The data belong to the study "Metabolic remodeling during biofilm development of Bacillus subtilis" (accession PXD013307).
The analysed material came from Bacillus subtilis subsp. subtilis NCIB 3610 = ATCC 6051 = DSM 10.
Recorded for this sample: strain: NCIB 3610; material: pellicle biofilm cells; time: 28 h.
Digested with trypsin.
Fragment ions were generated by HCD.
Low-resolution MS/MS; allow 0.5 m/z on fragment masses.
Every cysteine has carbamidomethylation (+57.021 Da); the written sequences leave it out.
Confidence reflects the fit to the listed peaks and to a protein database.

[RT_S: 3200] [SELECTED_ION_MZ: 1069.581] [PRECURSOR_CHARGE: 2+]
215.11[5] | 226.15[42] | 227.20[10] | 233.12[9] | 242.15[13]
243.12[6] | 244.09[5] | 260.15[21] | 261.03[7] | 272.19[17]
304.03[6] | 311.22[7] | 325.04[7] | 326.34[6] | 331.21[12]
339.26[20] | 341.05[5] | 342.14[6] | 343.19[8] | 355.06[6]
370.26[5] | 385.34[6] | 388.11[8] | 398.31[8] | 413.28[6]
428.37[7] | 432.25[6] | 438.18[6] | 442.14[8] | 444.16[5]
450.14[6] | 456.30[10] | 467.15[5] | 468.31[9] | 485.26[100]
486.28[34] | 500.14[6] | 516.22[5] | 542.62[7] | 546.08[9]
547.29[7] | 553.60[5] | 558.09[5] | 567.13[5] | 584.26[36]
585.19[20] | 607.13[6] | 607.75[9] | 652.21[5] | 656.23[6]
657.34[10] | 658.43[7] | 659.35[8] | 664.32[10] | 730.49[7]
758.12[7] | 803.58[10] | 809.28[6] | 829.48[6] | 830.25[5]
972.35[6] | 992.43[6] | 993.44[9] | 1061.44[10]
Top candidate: RWLEEEQIEILDVPQLK (0.99)
PTMs: none; Bonds covered: 6 of 16; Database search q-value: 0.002; Protein's organism: Bacillus subtilis; Neutral mass: 2137.147 Da
Assignments:
242.15 → y2-H2O+
260.15 → y2+
325.04 → b2-H2O+
343.19 → b2+
370.26 → y3-H2O+
388.11 → y3+
428.37 → a3+
438.18 → b3-H2O+
456.30 → b3+
468.31 → y4-NH3+
485.26 → y4+
486.28 → y4+ isotope
584.26 → y5+